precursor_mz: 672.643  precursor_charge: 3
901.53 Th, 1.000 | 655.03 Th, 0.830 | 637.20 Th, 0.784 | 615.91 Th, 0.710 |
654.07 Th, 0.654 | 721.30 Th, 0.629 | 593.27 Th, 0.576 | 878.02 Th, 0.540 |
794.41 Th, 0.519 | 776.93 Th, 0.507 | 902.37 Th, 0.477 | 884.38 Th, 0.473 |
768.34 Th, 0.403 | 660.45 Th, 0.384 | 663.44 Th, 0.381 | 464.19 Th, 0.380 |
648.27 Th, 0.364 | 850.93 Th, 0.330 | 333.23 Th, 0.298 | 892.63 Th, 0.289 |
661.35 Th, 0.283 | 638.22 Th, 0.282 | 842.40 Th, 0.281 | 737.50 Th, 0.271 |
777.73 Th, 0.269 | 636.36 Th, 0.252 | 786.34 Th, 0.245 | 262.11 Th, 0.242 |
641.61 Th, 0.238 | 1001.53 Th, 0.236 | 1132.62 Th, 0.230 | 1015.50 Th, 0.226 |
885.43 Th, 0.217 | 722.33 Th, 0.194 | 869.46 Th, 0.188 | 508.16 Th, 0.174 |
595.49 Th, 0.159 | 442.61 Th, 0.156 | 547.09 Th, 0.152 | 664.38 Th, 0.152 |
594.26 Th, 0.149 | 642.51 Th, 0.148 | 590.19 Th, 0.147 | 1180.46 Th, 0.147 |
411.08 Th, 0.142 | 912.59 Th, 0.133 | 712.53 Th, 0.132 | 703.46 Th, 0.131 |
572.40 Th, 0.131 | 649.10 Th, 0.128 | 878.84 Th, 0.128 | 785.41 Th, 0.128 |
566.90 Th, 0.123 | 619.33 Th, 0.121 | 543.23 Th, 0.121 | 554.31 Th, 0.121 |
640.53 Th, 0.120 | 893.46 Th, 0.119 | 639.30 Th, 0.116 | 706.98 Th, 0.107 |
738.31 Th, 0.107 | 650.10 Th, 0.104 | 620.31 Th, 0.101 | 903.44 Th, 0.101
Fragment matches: 262.11 y2, 333.23 y3, 464.19 y4, 593.27 y5, 721.30 y6, 884.38 y7, 1015.50 y8, 508.16 y8^2, 572.40 y9^2, 615.91 y10^2, 737.50 y13^2, 794.41 y14^2, 850.93 y15^2, 901.53 y16^2, 543.23 b5, 786.34 b8, 1001.53 b10, 1132.62 b11, 566.90 b11^2, 648.27 b12^2, 712.53 b13^2, 776.93 b14^2, 878.02 b16^2, 912.59 b17-18^2, 768.34 b8-18 or b14-18^2, 594.26 y5 M+1, 722.33 y6 M+1, 885.43 y7 M+1
Peptide call: DVTLNGSVSQMYQEMASR
How sure: 99%
Mods: none
Molecular formula: C82H134N24O31S2
Theoretical neutral mass: 2014.9088 Da
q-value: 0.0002
Species: Chlamydomonas reinhardtii
Measured neutral mass: 2014.907 Da
Order not shown by the fragments: D1-V2, G6-V8, S17-R18

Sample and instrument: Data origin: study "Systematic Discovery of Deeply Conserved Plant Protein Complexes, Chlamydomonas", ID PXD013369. Organism(s): Chlamydomonas reinhardtii. The sample: run type: fraction series; strain: UTEX 2337 (cell wall-less); material: whole cells; extract: nuclear extract (CelLytic PN kit); method: size exclusion fractionation (BioSep-SEC-s4000), Orbitrap Fusion; fraction: 14. Digestion: trypsin. Fragment m/z values are accurate only to about 0.5.